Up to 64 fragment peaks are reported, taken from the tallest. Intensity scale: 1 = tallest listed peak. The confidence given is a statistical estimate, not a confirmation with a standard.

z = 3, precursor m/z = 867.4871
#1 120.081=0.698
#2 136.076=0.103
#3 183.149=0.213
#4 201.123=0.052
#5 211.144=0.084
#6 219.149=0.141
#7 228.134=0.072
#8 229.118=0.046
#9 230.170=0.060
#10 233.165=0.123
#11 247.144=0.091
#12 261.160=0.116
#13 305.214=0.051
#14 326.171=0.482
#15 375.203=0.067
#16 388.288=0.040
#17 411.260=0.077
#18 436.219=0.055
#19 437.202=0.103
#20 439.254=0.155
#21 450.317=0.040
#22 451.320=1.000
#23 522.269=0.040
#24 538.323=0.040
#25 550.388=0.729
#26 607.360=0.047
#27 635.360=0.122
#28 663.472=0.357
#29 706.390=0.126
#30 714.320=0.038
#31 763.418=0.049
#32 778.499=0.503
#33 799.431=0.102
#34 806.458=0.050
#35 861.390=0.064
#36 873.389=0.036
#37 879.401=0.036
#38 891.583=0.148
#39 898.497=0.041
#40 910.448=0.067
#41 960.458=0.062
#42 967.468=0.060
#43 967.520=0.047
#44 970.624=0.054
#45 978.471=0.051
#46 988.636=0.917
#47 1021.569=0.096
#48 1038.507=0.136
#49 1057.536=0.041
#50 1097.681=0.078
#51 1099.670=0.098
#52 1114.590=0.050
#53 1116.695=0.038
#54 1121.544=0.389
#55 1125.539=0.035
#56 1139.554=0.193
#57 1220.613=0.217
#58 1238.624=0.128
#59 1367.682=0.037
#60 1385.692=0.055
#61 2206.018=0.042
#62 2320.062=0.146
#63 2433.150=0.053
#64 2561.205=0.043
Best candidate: FLFGGLAGM[+15.9949]GATVFVQPLDLVK[+304.2071]
Estimated confidence: 99%
PTMs: oxidation on M9 and a TMTpro tag on K22 | Calculated monoisotopic mass: 2599.4409 Da | Mass error: -0.5 ppm | Intensity explained: 83% | Cleavages seen: 18 of 21 | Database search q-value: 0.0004 | Protein match: Mitochondrial 2-oxoglutarate/malate carrier protein (Slc25a11, A6HG73) | Residues: 25-46 | Organism: Rattus norvegicus | Observed mass: 2599.439 Da | Order not fixed by the main ion series: F1-L2, F3-G5
Peak labels: 120.081 = imm F, 183.149 = internal-PL-CO, 201.123 = internal-TV, 211.144 = internal-PL, 219.149 = internal-VF-CO, 228.134 = internal-VQ, 229.118 = internal-LD, 233.165 = a2, 247.144 = internal-VF, 261.160 = b2, 305.214 = cleaved tag, 326.171 = internal-PLD, 375.203 = internal-FVQ, 439.254 = internal-PLDL, 451.320 = y1, 522.269 = b5, 538.323 = internal-PLDLV, 550.388 = y2, 607.360 = a6, 635.360 = b6, 663.472 = y3, 706.390 = b7, 763.418 = b8, 778.499 = y4, 891.583 = y5, 910.448 = b9, 967.468 = b10, 970.624 = y6-H2O, 988.636 = y6, 1038.507 = b11, 1099.670 = y7-NH3, 1116.695 = y7, 1121.544 = b12-H2O, 1139.554 = b12, 1220.613 = b13-H2O, 1238.624 = b13, 1367.682 = b14-H2O, 1385.692 = b14

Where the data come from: The sample originates from Rattus norvegicus. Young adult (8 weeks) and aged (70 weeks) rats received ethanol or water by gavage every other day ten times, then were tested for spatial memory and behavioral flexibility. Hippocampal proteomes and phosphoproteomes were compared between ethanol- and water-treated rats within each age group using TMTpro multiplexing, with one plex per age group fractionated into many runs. Sample conditions: material: hippocampus; time: young adult (8 weeks old at start); tmt mix: ethanol gavage and water gavage rats; fraction: 21. Digested with trypsin. Data acquired on Q Exactive HF.